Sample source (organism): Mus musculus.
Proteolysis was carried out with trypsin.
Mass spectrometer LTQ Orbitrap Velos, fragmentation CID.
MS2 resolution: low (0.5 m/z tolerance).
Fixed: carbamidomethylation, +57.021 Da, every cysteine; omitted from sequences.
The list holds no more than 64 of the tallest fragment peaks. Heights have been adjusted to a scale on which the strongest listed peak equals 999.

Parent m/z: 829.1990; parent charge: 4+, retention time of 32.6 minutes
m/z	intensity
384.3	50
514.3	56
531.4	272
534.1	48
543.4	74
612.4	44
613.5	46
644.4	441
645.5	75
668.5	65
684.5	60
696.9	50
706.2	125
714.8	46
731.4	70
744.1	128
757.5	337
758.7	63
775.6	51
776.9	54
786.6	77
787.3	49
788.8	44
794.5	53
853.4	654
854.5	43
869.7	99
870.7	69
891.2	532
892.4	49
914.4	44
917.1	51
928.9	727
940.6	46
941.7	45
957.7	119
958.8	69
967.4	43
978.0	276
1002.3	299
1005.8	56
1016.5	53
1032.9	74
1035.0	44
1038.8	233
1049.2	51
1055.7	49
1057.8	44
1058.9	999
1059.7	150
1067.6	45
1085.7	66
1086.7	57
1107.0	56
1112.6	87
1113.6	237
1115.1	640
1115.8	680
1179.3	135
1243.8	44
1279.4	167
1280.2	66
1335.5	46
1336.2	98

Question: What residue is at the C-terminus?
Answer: Lysine, i.e. K.

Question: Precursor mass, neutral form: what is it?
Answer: From (m/z − 1.00728) × 4 we get 3312.767 Da.

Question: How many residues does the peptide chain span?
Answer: It has 28 residues.

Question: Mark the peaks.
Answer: 384.3 is y3+, 514.3 is y4-NH3+, 531.4 is y4+, 644.4 is y5+, 645.5 is y5+ isotope, 706.2 is b18+++, 744.1 is b19+++, 757.5 is y6+, 758.7 is y6+ isotope, 794.5 is b7-NH3+, 853.4 is y14++ or b22+++, 869.7 is b15++, 891.2 is b23+++, 917.1 is y15++, 928.9 is b24+++, 940.6 is y8-NH3+, 957.7 is y8+, 958.8 is y8+ isotope, 978.0 is b25+++, 1002.3 is b17++, 1058.9 is b18++, 1067.6 is y9-H2O+, 1115.1 is b19++, 1179.3 is b20++, 1279.4 is b22++

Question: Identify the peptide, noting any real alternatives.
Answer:
  SIVDYK(+8.01)PSLDLLEQQHQLIQEALIFDNK(+8.01)	99%

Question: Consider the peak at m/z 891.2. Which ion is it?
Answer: What appears at m/z 891.2 is b23+++, namely the first 23 residues (SIVDYKPSLDLLEQQHQLIQEAL), charge 3+.

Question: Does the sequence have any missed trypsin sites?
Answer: It has none.

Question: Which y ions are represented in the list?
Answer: y3, y4, y5, y6, y8 and y15.

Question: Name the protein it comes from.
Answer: Alpha-actinin-4 (Actn4, P57780), residues 697 to 724.